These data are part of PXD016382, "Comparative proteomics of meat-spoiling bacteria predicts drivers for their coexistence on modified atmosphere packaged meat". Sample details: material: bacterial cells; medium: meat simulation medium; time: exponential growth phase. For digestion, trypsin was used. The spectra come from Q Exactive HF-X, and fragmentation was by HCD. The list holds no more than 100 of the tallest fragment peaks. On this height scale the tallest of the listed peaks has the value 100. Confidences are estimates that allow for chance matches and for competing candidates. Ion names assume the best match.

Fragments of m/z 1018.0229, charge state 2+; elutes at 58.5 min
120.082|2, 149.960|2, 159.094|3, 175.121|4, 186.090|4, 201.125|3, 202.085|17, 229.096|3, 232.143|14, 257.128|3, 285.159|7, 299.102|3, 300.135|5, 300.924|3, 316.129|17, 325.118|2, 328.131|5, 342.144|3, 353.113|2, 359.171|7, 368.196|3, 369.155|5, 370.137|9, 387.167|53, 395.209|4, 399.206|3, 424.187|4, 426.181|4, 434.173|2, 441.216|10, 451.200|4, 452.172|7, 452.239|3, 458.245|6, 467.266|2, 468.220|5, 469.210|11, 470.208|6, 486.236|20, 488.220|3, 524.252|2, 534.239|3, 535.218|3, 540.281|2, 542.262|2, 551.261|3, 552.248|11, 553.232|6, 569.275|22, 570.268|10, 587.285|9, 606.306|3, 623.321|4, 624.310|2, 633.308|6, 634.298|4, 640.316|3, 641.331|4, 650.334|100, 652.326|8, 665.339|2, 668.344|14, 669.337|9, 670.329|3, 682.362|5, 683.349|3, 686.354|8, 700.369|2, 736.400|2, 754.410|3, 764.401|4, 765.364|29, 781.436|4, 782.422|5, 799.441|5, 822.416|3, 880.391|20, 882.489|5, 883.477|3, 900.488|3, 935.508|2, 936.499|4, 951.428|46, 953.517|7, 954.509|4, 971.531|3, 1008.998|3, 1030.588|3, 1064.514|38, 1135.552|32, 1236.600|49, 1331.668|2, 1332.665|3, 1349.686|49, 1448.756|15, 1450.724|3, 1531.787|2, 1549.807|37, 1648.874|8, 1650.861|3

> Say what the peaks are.
y1 (175.12), internal NA (186.09), internal VT (201.13), b2 (202.09), internal NN (229.10), y2 (232.14), internal NAV (285.16), b3-NH3 (299.10), internal NNA (300.14), b3 (316.13), a4 (359.17), b4-H2O (369.16), b4-NH3 (370.14), b4 (387.17), y3 (395.21), internal NNAV (399.21), a5 (458.25), b5-NH3 (469.21), b5 (486.24), y10-NH3²⁺ (524.25), b6-H2O (569.28), b6 (587.29), y6-NH3 (633.31), y6 (650.33), b7-H2O (668.34), b7 (686.35), y7 (765.36), b8-H2O (781.44), b8-NH3 (782.42), b8 (799.44), y8 (880.39), b9 (900.49), y9 (951.43), b10-H2O (953.52), b10-NH3 (954.51), b10 (971.53), y10 (1064.51), y11 (1135.55), y12 (1236.60), y13-H2O (1331.67), y13-NH3 (1332.67), y13 (1349.69), y14 (1448.76), y15-H2O (1531.79), y15 (1549.81), y16 (1648.87)

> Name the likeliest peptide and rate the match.
SNNAVTVLTAIADDPTGYGR [secure, 99%]

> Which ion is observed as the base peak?
m/z 650.334 is assigned as y6, that is, the last 6 residues (PTGYGR), charge 1+.